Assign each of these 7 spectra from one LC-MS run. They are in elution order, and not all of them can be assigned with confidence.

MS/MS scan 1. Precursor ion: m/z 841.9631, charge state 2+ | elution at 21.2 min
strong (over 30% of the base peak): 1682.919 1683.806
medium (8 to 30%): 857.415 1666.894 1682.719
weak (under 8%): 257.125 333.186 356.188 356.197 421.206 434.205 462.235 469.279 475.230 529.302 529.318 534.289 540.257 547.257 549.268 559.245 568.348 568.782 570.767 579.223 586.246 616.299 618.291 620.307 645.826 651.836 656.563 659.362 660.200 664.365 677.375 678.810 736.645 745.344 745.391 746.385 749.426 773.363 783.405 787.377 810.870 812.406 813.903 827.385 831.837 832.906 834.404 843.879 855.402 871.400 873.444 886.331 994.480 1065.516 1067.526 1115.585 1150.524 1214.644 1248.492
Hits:
  NAAVIVNKQSEPVGTR - probable
Annotated peaks: precursor = 1682.919; y8 = 873.444; y14^2+ = 749.426; b3 = 257.125; y7 = 745.391; y5 = 529.302; b15-NH3^2+ = 746.385; b5 = 469.279; b4 = 356.188; y10 = 1115.585; y11 = 1214.644; b6 = 568.348; y12^2+ = 664.365; y3 = 333.186

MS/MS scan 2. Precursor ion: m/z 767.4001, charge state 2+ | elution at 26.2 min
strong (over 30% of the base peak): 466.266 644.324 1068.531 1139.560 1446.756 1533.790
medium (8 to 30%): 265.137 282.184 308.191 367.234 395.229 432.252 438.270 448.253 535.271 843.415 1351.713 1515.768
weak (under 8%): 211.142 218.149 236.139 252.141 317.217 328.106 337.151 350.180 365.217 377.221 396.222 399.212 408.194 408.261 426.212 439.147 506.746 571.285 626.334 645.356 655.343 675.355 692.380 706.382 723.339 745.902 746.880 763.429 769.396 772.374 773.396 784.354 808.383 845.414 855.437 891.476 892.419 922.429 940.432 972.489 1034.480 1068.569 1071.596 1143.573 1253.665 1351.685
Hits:
  SPPLAPQAQPDDVAK - secure
Annotated peaks: y10 = 1068.531; b5 = 466.266; precursor = 1533.790; y14 = 1446.756; y6 = 644.324; y11 = 1139.560; b5-H2O = 448.253; a5 = 438.270; b4 = 395.229; a4 = 367.234; y8 = 843.415; y13^2+ = 675.355; b4-H2O = 377.221; y7 = 772.374; y2 = 218.149; int(PL) = 211.142; y3 = 317.217

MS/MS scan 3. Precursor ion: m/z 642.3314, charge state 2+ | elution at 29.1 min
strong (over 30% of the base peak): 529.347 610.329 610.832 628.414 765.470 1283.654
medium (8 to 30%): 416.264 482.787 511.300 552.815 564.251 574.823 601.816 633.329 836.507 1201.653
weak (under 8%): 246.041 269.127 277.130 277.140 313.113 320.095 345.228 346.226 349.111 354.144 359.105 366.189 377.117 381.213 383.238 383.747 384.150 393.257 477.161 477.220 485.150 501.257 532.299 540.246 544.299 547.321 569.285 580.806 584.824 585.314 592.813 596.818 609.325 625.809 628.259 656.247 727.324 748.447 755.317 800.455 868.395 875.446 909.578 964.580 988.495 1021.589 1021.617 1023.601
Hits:
  DM(+15.99)GGAAHVLALGR - secure
Annotated peaks: precursor = 1283.654; precursor-CH4SO^2+ M+1 = 610.832; precursor-CH4SO^2+ = 610.329; y6 = 628.414; y7 = 765.470; y5 = 529.347; y11^2+ = 511.300; y4 = 416.264; y8 = 836.507; y12-CH4SO^2+ = 552.815; precursor-H2O^2+ = 633.329; y10^2+ = 482.787; y11 = 1021.589; b8 = 755.317; b4 = 377.117; y3 = 345.228; b9 = 868.395; y10 = 964.580; a8 = 727.324; y12^2+ = 584.824; y7^2+ = 383.238; b5-CH4SO = 384.150; b4-H2O = 359.105; b3 = 320.095; b4-CH4SO = 313.113; y7-NH3 = 748.447; b7 = 656.247

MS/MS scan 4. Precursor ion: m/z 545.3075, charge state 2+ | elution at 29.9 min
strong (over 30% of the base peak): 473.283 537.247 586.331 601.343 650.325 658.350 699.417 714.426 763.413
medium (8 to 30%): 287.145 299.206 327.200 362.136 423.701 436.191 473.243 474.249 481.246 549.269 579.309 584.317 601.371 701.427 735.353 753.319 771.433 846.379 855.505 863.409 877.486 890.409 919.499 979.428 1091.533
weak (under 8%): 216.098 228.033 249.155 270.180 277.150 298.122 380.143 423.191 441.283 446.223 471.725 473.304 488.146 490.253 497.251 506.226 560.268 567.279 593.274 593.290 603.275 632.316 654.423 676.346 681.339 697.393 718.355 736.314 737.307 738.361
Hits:
  AVGVILTGM(+15.99)GR - secure
Annotated peaks: y7 = 763.413; y6 = 650.325; y5 = 537.247; y6-CH4SO = 586.331; y4 = 436.191; y9 = 919.499; y9-CH4SO = 855.505; a4 = 299.206; y5-CH4SO = 473.243; b4 = 327.200; int(GVI) = 270.180; y6-H2O = 632.316; b7 = 654.423

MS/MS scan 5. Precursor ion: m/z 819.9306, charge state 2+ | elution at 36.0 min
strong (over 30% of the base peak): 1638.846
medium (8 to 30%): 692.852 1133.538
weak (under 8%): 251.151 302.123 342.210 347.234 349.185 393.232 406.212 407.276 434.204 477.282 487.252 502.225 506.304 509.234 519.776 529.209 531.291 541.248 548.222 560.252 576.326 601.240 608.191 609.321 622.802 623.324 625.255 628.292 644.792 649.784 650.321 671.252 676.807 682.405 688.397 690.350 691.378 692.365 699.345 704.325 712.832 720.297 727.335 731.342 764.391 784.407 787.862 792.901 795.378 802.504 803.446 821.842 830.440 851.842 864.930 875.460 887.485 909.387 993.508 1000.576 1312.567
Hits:
  ALAHIEEVEALGGMAK - probable
Annotated peaks: precursor = 1638.846; y11 = 1133.538; b5 = 506.304; b7 = 764.391; b4 = 393.232; y4 = 406.212; y6 = 576.326; y15^2+ = 784.407; y9 = 875.460; y3 = 349.185

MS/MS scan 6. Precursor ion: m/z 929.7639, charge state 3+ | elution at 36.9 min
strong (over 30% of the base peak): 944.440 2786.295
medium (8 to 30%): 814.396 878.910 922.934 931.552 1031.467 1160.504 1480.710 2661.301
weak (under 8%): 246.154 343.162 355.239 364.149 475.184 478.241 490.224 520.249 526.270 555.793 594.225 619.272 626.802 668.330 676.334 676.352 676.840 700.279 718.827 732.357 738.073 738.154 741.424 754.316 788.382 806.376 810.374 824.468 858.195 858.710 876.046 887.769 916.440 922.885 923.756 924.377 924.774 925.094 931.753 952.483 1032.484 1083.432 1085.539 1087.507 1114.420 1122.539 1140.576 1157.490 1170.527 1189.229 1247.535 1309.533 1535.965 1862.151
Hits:
  VPVM(+15.99)VGHSESVNVEFESPLDEDEAR - probable
Annotated peaks: y8 = 944.440; b14 = 1480.710; y9 = 1031.467; b16^2+ = 878.910; b15^2+ = 814.396; y10 = 1160.504; b13^2+ M+1 = 676.840; b12^2+ = 626.802; b13^2+ = 676.334; y5 = 619.272; b10^2+ = 520.249; y2 = 246.154; int(NVE) = 343.162; b14-NH3^2+ = 732.357; precursor-H2O^3+ = 923.756; y4 = 490.224; int(FES) = 364.149

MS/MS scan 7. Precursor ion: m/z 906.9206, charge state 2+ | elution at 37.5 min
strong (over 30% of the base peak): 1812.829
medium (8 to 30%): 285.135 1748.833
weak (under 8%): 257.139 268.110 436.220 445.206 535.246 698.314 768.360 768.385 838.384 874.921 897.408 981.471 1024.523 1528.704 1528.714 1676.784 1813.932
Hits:
  HFPTGEVM(+15.99)SIYDAAMK - favoured
  HFPTGEVMSIYDAAM(+15.99)K - outside chance
Annotated peaks, taking the likeliest candidate: precursor = 1812.829; b2 = 285.135; y14 = 1528.704; a2 = 257.139; b8-H2O = 897.408; y6 = 698.314; y15^2+ = 838.384; y5 = 535.246; b7 = 768.360; y9-CH4SO = 981.471

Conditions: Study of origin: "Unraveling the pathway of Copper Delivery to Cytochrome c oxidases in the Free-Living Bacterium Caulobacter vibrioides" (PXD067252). The sample analysed here came from Caulobacter vibrioides NA1000. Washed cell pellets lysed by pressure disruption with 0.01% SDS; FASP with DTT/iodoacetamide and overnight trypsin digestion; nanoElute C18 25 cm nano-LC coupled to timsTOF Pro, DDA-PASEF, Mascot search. Sample details: strain: NA1000; material: whole cells. The enzyme used for digestion was trypsin. Data acquired on timsTOF Pro.